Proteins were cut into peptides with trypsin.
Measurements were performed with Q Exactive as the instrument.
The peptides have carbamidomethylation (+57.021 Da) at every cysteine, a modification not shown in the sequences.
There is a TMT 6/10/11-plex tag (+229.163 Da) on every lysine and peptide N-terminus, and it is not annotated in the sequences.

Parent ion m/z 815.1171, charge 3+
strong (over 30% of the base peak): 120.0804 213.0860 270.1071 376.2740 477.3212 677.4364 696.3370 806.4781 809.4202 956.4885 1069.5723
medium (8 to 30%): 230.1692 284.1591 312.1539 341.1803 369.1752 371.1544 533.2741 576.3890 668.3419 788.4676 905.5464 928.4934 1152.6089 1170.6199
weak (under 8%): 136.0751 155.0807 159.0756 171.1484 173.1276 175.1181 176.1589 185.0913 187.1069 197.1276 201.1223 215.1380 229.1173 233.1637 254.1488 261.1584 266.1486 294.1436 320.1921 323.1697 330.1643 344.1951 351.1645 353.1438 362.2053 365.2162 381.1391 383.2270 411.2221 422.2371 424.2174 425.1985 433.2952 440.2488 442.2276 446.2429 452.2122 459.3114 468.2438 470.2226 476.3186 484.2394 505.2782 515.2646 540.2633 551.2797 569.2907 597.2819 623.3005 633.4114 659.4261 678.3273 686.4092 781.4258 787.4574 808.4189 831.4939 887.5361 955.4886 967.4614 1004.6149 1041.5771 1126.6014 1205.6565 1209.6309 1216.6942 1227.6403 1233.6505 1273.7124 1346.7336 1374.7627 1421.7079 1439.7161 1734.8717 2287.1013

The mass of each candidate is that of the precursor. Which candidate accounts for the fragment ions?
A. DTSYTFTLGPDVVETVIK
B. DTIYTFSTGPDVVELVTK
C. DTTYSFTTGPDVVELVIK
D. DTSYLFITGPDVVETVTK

D - DTSYLFITGPDVVETVTK. Matched b and y ions: 4 for A, 4 for B, 2 for C and 19 for D.

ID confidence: very high
Peak labels: 120.0804 (Imm-F), 136.0751 (Imm-Y), 155.0807 (int GP), 159.0756 (int TG), 173.1276 (int TV-CO), 185.0913 (int PD-CO), 197.1276 (int IT-H2O), 201.1223 (int TV), 213.0860 (int PD), 215.1380 (int IT), 229.1173 (int VE), 230.1692 (intact tag), 233.1637 (int LF-CO), 261.1584 (int LF), 270.1071 (int GPD), 312.1539 (int PDV), 330.1643 (int VET), 344.1951 (int FIT-H2O), 362.2053 (int FIT), 369.1752 (int GPDV), 371.1544 (int TGPD), 376.2740 (y1+), 411.2221 (int PDVV), 446.2429 (b2+), 459.3114 (y2-H2O+), 477.3212 (y2+), 505.2782 (a3+), 515.2646 (b3-H2O+), 533.2741 (b3+), 540.2633 (int PDVVE), 576.3890 (y3+), 659.4261 (y4-H2O+), 668.3419 (a4+), 677.4364 (y4+), 678.3273 (b4-H2O+), 696.3370 (b4+), 781.4258 (a5+), 788.4676 (y5-H2O+), 806.4781 (y5+), 809.4202 (b5+), 887.5361 (y6-H2O+), 905.5464 (y6+), 928.4934 (a6+), 956.4885 (b6+), 1004.6149 (y7+), 1041.5771 (a7+), 1069.5723 (b7+), 1152.6089 (b8-H2O+), 1170.6199 (b8+), 1209.6309 (b9-H2O+), 1216.6942 (y9+), 1227.6403 (b9+), 1273.7124 (y10+), 1374.7627 (y11+), 1421.7079 (b11-H2O+), 1439.7161 (b11+)